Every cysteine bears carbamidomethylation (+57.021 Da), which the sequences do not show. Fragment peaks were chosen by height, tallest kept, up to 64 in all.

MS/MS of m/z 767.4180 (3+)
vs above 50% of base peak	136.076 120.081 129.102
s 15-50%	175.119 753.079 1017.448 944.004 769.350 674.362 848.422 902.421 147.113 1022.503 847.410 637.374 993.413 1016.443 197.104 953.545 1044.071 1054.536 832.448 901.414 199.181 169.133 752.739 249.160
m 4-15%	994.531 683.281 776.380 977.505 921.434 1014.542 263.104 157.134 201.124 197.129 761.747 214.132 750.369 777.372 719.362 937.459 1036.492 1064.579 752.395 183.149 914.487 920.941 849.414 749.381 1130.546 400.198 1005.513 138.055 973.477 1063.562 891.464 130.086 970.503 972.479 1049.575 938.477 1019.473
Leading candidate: GRVTPVLTEYLYRDYISVR
Assignment confidence: fairly high
Modified residues: none; Calculated mass: 2299.2325 Da; Precursor mass error: -0.1 ppm; Share of listed intensity explained: 34%; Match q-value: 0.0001; Residues whose order the peaks leave open: G1-R2, P5-E9, Y10-R13, Y15-I16, S17-V18
Peak annotations:
ion	m/z
immonium Y	136.076
y1	175.119
b2-NH3	197.104
b2	214.132
y5	637.374
y10++	674.362
y6	752.395
precursor-NH3+++	761.747
b14++	832.448
y7-NH3	891.464
y15++	944.004
b9	953.545
b16++	970.503
y16++	994.531
b17-NH3++	1005.513
y17++	1044.071
y8-NH3	1054.536
b18++	1063.562

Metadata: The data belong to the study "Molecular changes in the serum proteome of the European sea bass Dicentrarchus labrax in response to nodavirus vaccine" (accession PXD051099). The sample comes from Dicentrarchus labrax. Experimental condition: material: blood serum. Proteins were subjected to digestion with trypsin. Spectrometer: Orbitrap Exploris 480.